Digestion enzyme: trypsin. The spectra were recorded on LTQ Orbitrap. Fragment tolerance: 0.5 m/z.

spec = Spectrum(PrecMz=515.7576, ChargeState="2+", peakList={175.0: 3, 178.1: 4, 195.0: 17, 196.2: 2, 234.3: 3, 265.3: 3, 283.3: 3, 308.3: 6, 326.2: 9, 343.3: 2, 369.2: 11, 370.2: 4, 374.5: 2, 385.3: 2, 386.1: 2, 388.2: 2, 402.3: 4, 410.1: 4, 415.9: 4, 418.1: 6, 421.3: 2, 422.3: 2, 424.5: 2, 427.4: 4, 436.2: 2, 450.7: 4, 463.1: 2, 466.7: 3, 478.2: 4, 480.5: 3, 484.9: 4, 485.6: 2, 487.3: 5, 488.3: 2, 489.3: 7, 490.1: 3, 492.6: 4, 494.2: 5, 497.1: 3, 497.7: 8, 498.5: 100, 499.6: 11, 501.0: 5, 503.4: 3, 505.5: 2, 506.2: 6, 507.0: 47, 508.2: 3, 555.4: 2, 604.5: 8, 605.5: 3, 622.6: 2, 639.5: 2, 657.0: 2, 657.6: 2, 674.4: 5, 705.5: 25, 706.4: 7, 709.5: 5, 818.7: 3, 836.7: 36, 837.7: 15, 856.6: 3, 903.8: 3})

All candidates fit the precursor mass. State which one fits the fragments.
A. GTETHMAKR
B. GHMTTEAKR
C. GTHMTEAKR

Answer: B, GHMTTEAKR. How many b and y ions does each candidate match? 6 for A, 12 for B and 8 for C.

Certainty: high, 99%
Ion assignments: 195.0 = b2 | 308.3 = b3-H2O | 326.2 = b3 | 427.4 = b4 | 503.4 = y4 | 507.0 = p-H2O++ | 604.5 = y5 | 605.5 = y5 isotope | 705.5 = y6 | 706.4 = y6 isotope | 836.7 = y7 | 837.7 = y7 isotope | 856.6 = b8